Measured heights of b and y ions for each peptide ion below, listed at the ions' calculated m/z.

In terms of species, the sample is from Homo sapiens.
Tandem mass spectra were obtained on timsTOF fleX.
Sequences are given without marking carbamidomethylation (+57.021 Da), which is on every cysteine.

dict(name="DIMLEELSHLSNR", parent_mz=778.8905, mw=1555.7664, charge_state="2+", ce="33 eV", msms={229.118: (1.000, "b2"), 360.159: (0.929, "b3"), 376.194: (0.696, "y3"), 473.243: (0.973, "b4"), 489.278: (0.509, "y4"), 602.285: (0.179, "b5"), 626.337: (0.214, "y5"), 713.369: (0.375, "y6"), 731.328: (0.339, "b6"), 826.453: (0.866, "y7"), 844.412: (0.473, "b7"), 931.444: (0.473, "b8"), 955.496: (0.455, "y8"), 1084.538: (0.473, "y9"), 1328.663: (0.080, "y11")})

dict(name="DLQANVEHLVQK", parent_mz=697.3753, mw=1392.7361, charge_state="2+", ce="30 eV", msms={357.177: (0.428, "b3"), 487.324: (0.643, "y4"), 624.383: (0.509, "y5"), 753.425: (0.634, "y6"), 770.368: (0.544, "b7"), 852.494: (0.625, "y7"), 907.427: (0.857, "b8"), 966.537: (0.509, "y8"), 1020.511: (0.250, "b9"), 1037.574: (0.679, "y9"), 1119.579: (1.000, "b10"), 1247.638: (0.170, "b11")})

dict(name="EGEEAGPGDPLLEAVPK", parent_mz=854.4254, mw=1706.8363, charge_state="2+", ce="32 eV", msms={244.166: (0.539, "y2"), 316.114: (0.519, "b3"), 343.234: (0.471, "y3"), 414.271: (0.904, "y4"), 445.157: (0.327, "b4"), 516.194: (1.000, "b5"), 543.314: (0.539, "y5"), 573.215: (0.923, "b6"), 656.398: (0.298, "y6"), 727.289: (0.664, "b8"), 842.316: (0.240, "b9"), 866.535: (0.452, "y8"), 981.562: (0.683, "y9"), 1052.453: (0.625, "b11"), 1135.636: (0.519, "y11"), 1165.537: (0.817, "b12"), 1192.657: (0.471, "y12"), 1263.694: (0.433, "y13"), 1294.580: (0.212, "b13"), 1464.685: (0.423, "b15")})

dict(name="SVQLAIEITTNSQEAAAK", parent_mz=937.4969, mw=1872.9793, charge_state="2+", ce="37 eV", msms={289.187: (0.586, "y3"), 315.166: (0.599, "b3"), 360.224: (0.306, "y4"), 428.250: (0.535, "b4"), 489.267: (0.338, "y5"), 499.287: (0.771, "b5"), 612.372: (0.822, "b6"), 617.325: (0.439, "y6"), 704.357: (0.605, "y7"), 741.414: (1.000, "b7"), 818.400: (0.325, "y8"), 854.498: (0.682, "b8"), 919.448: (0.306, "y9"), 955.546: (0.344, "b9"), 1020.496: (0.975, "y10"), 1056.594: (0.198, "b10"), 1133.580: (0.191, "y11"), 1170.636: (0.503, "b11"), 1257.668: (0.083, "b12"), 1262.622: (0.350, "y12"), 1375.706: (0.535, "y13"), 1446.743: (0.395, "y14"), 1514.770: (0.185, "b14"), 1585.807: (0.287, "b15"), 1656.844: (0.293, "b16")})

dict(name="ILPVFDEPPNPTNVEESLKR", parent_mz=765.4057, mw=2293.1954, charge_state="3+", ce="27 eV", msms={227.175: (0.785, "b2"), 423.297: (0.405, "b4"), 570.365: (0.694, "b5"), 586.817: (0.917, "y10++"), 632.373: (0.388, "y5"), 685.392: (0.421, "b6"), 692.365: (0.529, "y12++"), 740.891: (0.926, "y13++"), 805.413: (0.735, "y14++"), 814.435: (0.512, "b7"), 860.484: (0.760, "y7"), 862.926: (0.661, "y15++"), 911.487: (0.604, "b8"), 936.460: (0.413, "y16++"), 974.527: (0.504, "y8"), 985.995: (1.000, "y17++"), 1034.521: (0.198, "y18++"), 1091.063: (0.545, "y19++"), 1122.583: (0.074, "b10")})

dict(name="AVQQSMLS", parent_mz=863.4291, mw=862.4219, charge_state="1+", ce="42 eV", msms={299.171: (0.835, "b3"), 514.262: (1.000, "b5"), 565.265: (0.607, "y5"), 645.302: (0.924, "b6"), 693.324: (0.684, "y6"), 758.387: (0.595, "b7"), 792.392: (0.785, "y7")})

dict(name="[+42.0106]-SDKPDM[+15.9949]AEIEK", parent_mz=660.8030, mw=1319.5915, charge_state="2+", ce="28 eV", msms={276.155: (0.742, "y2"), 373.172: (0.989, "b3"), 389.239: (0.989, "y3"), 589.319: (0.674, "y5"), 732.287: (0.101, "b6"), 736.355: (0.674, "y6"), 803.324: (0.663, "b7"), 932.367: (0.719, "b8"), 948.434: (1.000, "y8"), 1045.451: (0.719, "b9"), 1174.493: (0.596, "b10"), 1191.556: (0.641, "y10")})